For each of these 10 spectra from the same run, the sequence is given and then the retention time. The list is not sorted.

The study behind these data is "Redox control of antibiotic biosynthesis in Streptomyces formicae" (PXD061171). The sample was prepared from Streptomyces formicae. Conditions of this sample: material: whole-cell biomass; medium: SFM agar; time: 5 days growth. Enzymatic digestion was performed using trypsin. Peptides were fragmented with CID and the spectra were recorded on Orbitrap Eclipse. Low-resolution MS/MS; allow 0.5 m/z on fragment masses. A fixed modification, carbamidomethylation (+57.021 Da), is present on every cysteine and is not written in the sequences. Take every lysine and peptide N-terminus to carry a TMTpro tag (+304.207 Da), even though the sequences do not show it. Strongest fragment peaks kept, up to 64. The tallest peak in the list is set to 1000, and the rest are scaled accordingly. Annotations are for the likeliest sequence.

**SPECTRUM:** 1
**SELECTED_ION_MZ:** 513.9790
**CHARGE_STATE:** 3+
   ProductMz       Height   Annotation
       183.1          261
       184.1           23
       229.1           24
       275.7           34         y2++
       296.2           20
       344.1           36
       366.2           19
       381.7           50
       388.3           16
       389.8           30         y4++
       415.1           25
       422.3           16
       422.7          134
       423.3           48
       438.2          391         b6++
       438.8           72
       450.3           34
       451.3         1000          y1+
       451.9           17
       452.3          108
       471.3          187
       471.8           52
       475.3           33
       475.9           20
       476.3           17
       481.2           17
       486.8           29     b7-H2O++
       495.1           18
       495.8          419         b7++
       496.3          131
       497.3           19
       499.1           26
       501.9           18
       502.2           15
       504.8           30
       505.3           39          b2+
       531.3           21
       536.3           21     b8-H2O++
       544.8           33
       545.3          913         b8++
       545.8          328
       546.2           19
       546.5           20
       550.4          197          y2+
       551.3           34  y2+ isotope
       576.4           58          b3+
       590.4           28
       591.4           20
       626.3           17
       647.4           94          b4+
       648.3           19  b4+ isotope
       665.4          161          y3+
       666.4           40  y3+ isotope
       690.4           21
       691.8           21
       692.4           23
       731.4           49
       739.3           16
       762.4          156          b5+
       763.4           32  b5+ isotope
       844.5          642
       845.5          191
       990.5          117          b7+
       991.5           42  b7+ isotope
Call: SLAADLDVK (secure, 99%)
Eluted at 75.0 min

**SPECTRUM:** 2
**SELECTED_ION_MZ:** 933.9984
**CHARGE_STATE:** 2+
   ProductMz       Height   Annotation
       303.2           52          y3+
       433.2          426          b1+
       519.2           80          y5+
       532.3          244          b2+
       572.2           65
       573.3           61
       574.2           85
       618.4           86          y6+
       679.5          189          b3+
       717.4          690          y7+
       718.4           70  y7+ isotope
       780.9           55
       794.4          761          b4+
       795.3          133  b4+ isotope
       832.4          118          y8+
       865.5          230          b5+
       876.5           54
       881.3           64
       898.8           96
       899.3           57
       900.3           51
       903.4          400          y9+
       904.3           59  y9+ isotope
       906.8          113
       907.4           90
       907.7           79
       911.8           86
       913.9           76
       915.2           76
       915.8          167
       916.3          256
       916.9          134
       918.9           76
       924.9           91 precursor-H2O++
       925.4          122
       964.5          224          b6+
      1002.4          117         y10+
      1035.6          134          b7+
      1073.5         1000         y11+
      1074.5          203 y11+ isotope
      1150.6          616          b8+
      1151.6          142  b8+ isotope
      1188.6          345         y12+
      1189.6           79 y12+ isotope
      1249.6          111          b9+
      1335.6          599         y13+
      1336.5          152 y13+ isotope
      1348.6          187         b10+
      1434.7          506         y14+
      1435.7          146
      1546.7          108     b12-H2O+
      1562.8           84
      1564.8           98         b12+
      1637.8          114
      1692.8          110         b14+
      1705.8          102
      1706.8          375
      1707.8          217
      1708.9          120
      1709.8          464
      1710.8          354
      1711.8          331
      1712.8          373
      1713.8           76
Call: QVFDAVADVVSEGAR (secure, 99%)
Eluted at 93.3 min

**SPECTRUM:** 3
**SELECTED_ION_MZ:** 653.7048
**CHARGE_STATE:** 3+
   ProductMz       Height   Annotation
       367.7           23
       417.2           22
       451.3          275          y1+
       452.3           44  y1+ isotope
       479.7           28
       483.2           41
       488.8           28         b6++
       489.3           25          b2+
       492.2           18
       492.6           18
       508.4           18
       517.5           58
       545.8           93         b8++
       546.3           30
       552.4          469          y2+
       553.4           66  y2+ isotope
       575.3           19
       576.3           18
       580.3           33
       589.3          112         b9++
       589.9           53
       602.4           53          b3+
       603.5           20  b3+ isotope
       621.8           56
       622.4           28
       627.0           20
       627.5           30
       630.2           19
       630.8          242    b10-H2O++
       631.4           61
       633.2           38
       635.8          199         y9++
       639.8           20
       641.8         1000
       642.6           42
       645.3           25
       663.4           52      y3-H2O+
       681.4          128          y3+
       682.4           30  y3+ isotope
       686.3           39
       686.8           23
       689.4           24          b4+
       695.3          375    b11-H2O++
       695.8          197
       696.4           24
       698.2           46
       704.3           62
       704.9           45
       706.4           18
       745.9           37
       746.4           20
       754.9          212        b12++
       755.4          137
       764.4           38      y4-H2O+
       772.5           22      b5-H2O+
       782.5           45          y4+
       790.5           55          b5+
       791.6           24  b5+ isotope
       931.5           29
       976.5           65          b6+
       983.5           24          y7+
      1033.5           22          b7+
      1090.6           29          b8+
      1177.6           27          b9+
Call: LAISTWGGSTETK (secure, 99%)
Eluted at 76.4 min

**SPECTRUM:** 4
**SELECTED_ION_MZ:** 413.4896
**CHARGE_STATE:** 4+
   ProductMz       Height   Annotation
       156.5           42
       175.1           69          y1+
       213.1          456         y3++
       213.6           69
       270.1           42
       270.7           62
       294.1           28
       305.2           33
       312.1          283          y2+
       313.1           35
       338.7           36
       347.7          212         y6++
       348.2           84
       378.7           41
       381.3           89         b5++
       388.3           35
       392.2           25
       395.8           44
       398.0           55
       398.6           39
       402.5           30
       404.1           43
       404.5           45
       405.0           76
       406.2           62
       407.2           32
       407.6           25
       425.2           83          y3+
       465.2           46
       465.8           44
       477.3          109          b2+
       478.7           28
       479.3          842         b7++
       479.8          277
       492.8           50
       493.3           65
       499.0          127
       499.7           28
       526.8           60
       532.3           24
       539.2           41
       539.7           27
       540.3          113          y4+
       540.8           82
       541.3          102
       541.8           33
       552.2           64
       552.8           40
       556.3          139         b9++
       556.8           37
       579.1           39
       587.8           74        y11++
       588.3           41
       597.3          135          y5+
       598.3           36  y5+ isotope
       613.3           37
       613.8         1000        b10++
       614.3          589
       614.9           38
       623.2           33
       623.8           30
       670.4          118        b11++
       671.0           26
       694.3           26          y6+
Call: TAAGRPVPGDLHR (secure, 99%)
Eluted at 39.3 min

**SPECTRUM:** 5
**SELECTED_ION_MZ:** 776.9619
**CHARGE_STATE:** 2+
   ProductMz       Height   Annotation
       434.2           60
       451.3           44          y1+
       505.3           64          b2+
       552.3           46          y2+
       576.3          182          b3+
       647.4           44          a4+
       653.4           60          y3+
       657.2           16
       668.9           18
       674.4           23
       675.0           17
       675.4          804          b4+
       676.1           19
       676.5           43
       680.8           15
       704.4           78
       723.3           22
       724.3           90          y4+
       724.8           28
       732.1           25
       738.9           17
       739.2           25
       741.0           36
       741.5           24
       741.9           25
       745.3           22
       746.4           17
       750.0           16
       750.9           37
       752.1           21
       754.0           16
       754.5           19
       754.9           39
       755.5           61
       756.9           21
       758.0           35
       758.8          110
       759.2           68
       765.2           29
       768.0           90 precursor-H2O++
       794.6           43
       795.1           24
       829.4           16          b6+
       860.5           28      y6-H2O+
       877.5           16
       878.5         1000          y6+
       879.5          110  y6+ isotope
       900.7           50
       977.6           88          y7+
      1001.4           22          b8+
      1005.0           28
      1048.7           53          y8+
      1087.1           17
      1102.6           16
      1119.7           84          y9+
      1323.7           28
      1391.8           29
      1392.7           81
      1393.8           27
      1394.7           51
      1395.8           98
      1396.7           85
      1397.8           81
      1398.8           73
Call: EAAVPGATTK (secure, 99%)
Eluted at 51.0 min

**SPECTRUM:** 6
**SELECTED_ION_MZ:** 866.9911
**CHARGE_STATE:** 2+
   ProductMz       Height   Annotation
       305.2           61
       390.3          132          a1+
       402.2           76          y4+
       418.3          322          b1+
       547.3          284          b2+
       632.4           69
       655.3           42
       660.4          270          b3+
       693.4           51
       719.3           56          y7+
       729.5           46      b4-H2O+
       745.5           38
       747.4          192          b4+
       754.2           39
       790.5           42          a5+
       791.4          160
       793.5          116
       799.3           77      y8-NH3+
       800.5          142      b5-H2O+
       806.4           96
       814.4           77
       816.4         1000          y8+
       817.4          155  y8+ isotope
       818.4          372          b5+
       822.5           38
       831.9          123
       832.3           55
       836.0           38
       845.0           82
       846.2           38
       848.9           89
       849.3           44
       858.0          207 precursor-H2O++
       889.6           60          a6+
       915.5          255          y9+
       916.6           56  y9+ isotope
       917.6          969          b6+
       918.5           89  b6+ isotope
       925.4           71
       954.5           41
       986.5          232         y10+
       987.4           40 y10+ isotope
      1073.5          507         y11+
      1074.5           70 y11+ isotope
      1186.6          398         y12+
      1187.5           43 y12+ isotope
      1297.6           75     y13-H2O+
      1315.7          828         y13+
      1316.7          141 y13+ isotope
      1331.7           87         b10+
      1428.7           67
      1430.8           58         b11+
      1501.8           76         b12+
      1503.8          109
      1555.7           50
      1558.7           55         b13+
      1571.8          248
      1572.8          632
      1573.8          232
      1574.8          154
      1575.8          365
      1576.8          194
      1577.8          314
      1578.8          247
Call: IELSAVPSTEVAGR (secure, 99%)
Eluted at 70.9 min

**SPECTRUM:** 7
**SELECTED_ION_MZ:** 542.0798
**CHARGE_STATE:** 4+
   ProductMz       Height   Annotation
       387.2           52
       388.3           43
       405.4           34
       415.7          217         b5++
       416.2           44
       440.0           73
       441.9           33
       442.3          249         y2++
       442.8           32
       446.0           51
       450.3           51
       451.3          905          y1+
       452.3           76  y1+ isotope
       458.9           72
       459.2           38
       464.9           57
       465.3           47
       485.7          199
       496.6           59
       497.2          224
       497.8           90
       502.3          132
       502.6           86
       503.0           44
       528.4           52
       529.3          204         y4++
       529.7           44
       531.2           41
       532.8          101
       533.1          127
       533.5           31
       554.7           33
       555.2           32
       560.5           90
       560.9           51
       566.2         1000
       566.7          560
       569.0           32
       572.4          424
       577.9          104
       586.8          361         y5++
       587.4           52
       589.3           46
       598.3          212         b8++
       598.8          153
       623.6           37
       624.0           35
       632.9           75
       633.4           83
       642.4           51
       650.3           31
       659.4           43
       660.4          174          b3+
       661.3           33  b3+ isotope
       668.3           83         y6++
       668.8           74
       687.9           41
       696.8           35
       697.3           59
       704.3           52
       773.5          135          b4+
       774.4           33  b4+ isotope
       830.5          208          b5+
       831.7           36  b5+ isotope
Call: ILEIGYDSSKK (secure, 99%)
Eluted at 75.9 min

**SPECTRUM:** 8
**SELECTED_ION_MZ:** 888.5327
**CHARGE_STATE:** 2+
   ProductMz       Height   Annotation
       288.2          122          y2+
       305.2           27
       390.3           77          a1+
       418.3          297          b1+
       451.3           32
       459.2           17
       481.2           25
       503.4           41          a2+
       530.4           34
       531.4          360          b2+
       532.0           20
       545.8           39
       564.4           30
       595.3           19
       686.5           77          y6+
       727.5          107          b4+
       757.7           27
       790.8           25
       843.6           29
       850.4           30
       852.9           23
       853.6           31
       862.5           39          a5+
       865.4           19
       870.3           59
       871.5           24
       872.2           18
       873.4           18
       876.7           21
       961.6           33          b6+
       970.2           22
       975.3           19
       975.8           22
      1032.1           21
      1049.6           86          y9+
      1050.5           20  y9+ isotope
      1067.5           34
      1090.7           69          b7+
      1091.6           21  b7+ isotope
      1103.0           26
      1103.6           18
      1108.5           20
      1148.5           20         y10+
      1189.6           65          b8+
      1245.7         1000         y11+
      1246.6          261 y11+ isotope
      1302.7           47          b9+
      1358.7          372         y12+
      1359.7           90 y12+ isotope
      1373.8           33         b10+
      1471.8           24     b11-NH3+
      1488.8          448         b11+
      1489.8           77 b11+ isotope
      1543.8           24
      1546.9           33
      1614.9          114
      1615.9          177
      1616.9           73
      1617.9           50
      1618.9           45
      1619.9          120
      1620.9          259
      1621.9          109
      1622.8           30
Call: LLPVYAEVLADLR (secure, 99%)
Eluted at 109.5 min

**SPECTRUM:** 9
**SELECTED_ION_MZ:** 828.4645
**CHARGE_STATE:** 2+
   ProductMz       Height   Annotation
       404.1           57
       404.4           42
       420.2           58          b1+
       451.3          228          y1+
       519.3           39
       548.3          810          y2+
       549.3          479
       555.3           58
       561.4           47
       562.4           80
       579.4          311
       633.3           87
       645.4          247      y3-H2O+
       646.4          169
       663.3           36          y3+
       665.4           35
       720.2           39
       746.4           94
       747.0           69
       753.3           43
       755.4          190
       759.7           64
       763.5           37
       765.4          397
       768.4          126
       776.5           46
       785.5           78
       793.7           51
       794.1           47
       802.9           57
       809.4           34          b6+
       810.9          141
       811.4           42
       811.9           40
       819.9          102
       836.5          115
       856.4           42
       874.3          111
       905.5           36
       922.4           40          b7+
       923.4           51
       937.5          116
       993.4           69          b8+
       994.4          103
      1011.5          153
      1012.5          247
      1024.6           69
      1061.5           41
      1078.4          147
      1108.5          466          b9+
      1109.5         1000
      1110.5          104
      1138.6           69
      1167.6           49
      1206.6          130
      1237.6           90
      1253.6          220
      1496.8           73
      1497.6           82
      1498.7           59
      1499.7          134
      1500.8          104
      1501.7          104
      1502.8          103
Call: DGGAFGLADPK (secure, 98%)
Eluted at 69.4 min

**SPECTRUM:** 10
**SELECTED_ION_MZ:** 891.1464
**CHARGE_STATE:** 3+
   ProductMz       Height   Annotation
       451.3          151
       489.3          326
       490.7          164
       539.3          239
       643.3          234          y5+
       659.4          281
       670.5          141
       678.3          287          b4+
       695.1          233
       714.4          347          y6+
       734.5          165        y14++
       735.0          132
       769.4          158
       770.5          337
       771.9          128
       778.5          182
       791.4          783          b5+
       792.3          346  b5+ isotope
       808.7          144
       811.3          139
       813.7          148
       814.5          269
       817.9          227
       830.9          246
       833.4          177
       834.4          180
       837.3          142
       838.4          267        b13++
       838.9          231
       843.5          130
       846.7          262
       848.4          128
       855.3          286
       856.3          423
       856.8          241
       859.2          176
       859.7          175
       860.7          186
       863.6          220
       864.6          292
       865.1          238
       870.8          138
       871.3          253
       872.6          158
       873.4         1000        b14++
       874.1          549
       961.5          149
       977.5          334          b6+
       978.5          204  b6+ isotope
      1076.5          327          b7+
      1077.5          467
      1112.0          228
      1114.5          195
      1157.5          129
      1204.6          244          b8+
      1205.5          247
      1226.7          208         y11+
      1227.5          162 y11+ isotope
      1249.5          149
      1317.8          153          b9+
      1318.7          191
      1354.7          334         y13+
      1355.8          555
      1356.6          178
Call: SNGDLWVQIGANDALVAFHALR (secure, 99%)
Eluted at 103.7 min